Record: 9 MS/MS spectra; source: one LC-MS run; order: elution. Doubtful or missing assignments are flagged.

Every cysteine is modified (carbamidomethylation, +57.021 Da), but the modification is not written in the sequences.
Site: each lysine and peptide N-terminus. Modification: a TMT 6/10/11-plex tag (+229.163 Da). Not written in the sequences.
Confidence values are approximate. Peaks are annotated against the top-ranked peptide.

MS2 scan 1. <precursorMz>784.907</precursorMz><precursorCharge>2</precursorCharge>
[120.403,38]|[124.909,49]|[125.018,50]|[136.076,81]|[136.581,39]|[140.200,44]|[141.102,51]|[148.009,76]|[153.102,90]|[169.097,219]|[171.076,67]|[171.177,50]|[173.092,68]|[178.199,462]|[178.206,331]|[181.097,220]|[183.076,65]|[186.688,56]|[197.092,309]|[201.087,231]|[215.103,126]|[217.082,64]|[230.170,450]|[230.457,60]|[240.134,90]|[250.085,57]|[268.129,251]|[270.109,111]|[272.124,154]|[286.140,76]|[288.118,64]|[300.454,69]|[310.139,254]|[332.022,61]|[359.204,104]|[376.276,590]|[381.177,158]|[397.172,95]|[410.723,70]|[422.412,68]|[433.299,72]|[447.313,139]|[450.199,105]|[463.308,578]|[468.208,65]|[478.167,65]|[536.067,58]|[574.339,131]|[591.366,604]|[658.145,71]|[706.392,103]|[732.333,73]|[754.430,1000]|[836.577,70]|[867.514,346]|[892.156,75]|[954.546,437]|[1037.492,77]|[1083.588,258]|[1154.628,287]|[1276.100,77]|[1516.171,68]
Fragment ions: none
First choice: unknown

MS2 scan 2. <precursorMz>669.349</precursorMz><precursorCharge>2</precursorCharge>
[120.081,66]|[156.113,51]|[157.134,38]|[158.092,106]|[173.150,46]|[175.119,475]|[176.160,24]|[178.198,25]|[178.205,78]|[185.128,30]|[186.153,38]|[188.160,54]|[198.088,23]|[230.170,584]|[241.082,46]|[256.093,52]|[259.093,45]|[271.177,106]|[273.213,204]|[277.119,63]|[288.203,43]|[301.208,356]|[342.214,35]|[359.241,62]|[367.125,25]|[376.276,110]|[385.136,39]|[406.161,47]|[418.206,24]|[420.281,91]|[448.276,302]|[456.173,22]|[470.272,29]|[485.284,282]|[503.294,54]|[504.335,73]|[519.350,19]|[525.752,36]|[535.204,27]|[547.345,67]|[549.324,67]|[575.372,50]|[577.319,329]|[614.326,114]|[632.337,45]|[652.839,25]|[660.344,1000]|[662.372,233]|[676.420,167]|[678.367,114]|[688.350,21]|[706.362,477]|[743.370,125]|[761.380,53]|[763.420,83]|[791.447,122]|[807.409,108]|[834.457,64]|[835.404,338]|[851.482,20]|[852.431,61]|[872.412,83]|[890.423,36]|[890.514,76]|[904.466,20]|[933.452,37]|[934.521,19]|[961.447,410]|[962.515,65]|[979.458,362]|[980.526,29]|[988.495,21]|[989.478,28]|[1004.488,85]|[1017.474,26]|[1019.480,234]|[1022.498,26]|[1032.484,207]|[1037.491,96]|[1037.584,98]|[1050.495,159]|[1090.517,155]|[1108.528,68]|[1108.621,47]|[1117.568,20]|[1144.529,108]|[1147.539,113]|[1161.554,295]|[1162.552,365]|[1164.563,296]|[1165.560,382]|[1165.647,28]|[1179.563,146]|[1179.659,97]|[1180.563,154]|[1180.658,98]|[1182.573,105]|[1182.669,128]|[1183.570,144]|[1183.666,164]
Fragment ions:
| m/z | ion |
|---|---|
| 175.119 | y1 |
| 288.203 | y2 |
| 503.294 | y4 |
| 632.337 | y5 |
| 761.380 | y6 |
| 577.319 | b3 |
| 706.362 | b4 |
| 835.404 | b5 |
| 1050.495 | b7 |
| 158.092 | y1-NH3 |
| 271.177 | y2-NH3 |
| 485.284 | y4-H2O |
| 614.326 | y5-H2O |
| 743.370 | y6-H2O |
| 688.350 | b4-H2O |
| 1032.484 | b7-H2O |
| 549.324 | a3 |
| 678.367 | a4 |
| 807.409 | a5 |
| 1022.498 | a7 |
| 660.344 | precursor-H2O++ |
| 120.081 | immonium F |
| 230.170 | cleaved tag |
First choice: FEAEENTLR
Probability correct: 60%
Next best: FEEAENTLR, probability 5%; other, probability 35%
These differ by one swap of neighbours.

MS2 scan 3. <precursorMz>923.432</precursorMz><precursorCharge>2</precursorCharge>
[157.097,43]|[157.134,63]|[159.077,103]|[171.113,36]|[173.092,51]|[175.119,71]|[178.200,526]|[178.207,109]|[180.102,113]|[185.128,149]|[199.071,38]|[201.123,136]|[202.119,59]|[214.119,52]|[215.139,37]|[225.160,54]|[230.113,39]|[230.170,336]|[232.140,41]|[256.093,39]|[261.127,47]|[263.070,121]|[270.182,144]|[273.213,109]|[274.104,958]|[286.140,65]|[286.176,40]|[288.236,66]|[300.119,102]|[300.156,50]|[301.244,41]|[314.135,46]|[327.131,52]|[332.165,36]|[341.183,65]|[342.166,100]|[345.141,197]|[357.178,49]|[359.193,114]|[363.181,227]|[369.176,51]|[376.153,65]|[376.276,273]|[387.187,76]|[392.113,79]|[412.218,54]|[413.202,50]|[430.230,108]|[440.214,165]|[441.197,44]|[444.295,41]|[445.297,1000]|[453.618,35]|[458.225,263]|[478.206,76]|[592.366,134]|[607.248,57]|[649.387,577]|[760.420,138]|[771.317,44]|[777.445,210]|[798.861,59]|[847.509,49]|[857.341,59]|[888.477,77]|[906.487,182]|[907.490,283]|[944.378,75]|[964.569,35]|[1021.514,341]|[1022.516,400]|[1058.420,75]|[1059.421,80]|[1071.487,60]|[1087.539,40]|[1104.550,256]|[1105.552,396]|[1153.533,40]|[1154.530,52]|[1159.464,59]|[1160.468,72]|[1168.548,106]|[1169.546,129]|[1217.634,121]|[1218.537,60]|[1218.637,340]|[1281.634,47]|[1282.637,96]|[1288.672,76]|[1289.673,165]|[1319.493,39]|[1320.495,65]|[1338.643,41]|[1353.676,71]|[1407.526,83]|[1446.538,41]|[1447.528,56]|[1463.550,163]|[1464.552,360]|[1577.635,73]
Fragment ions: none
First choice: none found

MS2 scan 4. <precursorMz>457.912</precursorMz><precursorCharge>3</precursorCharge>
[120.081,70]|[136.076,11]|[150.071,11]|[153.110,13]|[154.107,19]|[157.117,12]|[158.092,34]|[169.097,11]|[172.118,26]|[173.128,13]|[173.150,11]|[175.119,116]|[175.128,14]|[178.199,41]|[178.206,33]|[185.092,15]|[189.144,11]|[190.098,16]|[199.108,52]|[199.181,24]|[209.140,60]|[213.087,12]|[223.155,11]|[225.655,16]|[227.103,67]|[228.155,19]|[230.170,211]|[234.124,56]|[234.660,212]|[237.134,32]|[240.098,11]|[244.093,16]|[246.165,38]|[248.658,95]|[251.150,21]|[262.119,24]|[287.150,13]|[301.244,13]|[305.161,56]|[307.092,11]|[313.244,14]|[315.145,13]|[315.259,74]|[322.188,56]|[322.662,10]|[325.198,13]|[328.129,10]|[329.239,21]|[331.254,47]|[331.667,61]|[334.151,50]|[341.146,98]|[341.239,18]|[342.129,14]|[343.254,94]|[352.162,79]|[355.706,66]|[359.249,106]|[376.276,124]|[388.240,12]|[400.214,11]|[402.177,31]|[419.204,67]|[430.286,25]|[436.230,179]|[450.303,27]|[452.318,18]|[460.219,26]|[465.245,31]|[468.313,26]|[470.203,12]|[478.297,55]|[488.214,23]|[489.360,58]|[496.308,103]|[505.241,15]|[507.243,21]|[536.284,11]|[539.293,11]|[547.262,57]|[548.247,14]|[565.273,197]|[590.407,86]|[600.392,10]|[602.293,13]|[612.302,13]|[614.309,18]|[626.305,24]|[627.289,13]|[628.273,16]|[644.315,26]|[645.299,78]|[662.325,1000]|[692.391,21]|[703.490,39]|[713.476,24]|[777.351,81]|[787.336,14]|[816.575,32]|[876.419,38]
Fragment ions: none
First choice: none found

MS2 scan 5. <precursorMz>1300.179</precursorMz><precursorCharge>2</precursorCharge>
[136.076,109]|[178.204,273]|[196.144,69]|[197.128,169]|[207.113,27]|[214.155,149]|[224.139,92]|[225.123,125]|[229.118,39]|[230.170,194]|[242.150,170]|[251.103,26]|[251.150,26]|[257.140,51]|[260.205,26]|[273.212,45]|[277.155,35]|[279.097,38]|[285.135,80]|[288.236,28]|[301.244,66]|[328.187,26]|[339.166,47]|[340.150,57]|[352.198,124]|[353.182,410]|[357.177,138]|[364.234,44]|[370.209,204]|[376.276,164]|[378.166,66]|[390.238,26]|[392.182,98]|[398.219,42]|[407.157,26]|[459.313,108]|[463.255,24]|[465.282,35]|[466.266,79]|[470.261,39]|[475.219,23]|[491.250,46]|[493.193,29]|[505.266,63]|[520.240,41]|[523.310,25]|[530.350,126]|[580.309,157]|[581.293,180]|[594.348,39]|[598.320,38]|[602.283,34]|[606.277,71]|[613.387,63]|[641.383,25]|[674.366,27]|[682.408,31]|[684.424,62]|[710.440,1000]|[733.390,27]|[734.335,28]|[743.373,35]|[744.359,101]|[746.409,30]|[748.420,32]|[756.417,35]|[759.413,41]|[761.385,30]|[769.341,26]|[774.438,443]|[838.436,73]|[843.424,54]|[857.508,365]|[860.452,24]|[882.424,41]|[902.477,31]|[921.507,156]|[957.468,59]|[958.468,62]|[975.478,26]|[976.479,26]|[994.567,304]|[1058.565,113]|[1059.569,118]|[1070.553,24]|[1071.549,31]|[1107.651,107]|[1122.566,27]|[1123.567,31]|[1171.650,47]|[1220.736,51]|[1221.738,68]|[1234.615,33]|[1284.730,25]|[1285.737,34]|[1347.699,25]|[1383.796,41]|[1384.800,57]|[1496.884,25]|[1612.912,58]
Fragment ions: none
First choice: no peptide assigned

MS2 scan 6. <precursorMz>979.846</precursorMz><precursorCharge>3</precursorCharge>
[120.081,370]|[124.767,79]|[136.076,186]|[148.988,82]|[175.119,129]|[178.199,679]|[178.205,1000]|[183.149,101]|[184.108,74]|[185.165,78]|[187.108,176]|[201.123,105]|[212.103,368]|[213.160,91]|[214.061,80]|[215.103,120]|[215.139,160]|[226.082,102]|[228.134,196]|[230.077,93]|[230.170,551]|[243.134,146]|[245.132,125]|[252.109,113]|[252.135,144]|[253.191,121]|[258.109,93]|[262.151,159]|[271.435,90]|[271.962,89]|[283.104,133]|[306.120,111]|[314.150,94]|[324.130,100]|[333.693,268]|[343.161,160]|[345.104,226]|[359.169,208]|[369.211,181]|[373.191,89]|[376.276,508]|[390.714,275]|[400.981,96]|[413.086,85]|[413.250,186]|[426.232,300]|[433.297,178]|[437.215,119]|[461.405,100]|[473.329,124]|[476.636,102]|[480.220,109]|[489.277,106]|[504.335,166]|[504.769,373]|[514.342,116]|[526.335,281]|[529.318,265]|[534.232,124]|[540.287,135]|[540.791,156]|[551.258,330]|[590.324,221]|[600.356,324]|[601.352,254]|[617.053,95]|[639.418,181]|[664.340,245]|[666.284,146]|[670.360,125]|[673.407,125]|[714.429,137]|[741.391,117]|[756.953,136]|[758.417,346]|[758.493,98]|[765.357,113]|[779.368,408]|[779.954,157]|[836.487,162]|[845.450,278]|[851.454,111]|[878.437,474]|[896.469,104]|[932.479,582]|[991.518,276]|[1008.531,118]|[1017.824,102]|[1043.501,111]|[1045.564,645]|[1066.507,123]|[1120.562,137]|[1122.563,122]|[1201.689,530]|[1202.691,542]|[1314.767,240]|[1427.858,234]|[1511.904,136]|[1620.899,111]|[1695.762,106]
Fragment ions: none
First choice: no confident match

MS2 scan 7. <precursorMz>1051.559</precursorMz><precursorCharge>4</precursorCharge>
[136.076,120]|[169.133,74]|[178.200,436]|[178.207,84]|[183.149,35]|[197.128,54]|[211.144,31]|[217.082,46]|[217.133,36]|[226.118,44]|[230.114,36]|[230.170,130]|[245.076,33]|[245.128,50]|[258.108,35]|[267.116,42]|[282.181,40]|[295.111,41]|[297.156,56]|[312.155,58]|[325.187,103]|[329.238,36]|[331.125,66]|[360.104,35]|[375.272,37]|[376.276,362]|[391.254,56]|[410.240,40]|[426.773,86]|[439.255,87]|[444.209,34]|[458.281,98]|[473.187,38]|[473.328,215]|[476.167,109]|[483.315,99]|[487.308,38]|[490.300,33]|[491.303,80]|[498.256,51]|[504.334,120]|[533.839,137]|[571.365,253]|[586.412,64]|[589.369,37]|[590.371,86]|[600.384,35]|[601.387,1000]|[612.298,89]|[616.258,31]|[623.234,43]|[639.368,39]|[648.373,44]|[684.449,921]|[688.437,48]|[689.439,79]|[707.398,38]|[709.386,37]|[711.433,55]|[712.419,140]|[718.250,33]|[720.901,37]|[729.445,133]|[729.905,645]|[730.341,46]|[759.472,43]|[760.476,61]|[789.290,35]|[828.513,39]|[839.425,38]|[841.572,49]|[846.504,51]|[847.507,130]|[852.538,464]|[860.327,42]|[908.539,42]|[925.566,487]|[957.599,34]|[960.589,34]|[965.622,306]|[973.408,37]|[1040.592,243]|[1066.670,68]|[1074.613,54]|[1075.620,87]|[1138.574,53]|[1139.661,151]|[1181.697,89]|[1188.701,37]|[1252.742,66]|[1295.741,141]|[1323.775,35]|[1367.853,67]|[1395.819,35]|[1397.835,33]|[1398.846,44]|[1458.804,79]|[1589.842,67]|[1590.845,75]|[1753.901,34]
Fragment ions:
| m/z | ion |
|---|---|
| 376.276 | y1 |
| 504.334 | y2 |
| 601.387 | y3 |
| 729.445 | y4 |
| 828.513 | y5 |
| 925.566 | y6 |
| 1040.592 | y7 |
| 1139.661 | y8 |
| 1252.742 | y9 |
| 1323.775 | y10 |
| 329.238 | b1 |
| 458.281 | b2 |
| 571.365 | b3 |
| 684.449 | b4 |
| 852.538 | b6 |
| 965.622 | b7 |
| 1066.670 | b8 |
| 1181.697 | b9 |
| 1295.741 | b10 |
| 1458.804 | b11 |
| 1589.842 | b12 |
| 487.308 | y2-NH3 |
| 711.433 | y4-H2O |
| 712.419 | y4-NH3 |
| 908.539 | y6-NH3 |
| 169.133 | internal PV-CO |
| 183.149 | internal LP-CO |
| 197.128 | internal PV |
| 211.144 | internal LP |
| 217.082 | internal TD |
| 226.118 | internal QP |
| 230.114 | internal TQ |
| 245.076 | internal DE |
| 258.108 | internal QE |
| 267.116 | internal YM-CO |
| 282.181 | internal LPA |
| 295.111 | internal YM |
| 312.155 | internal VDP |
| 325.187 | internal PVQ |
| 331.125 | internal TDN |
| 360.104 | internal DED |
| 444.209 | internal LTDN |
| 473.187 | internal IDED |
| 498.256 | internal PALTD |
| 612.298 | internal PALTDN |
| 136.076 | immonium Y |
| 230.170 | cleaved tag |
| 1590.845 | b12 iso1 |
First choice: VELLPALTDNYMYLIIDEDTQEAAIVDPVQPQK
Probability correct: 99%
Next best: none found
Elemental formula: C184[13C]8H306N40[15N]2O60S

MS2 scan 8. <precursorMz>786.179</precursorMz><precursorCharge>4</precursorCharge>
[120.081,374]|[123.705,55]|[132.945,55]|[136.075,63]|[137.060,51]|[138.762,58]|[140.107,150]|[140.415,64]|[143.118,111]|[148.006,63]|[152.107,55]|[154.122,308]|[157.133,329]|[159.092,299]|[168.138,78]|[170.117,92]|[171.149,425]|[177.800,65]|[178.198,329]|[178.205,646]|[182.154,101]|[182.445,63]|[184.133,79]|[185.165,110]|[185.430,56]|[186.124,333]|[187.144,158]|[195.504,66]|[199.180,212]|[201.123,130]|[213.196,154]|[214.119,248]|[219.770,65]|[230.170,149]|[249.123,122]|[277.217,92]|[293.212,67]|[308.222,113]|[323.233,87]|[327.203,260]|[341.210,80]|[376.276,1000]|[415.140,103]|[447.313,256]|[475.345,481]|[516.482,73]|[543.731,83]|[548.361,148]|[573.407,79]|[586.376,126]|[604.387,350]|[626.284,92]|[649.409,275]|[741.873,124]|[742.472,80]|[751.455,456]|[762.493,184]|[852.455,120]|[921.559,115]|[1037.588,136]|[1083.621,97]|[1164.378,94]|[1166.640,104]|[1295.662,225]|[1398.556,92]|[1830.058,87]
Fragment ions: none
First choice: unassigned

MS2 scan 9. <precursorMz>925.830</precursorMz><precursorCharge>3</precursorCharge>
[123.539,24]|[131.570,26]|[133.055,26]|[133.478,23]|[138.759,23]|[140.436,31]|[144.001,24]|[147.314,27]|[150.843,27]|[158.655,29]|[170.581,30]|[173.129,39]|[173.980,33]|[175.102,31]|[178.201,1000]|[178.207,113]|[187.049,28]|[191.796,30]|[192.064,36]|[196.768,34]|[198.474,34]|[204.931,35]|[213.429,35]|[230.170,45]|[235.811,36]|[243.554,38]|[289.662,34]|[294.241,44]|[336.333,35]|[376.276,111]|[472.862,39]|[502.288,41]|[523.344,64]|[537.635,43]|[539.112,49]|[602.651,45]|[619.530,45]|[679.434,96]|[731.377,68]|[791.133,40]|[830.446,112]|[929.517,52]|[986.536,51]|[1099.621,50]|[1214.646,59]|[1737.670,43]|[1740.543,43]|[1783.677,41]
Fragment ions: none
First choice: not identified

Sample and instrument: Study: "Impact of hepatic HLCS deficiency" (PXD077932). The sample is from Mus musculus. Conditions of this sample: run type: fraction series; material: liver; genotype: Hlcs floxed; time: 24 h fasted; tmt mix: eGFP-injected control and iCre-injected Hlcs liver knockout; fraction: 7. Protease for the digest: trypsin. The instrument was Orbitrap Fusion Lumos, and the fragmentation method was HCD.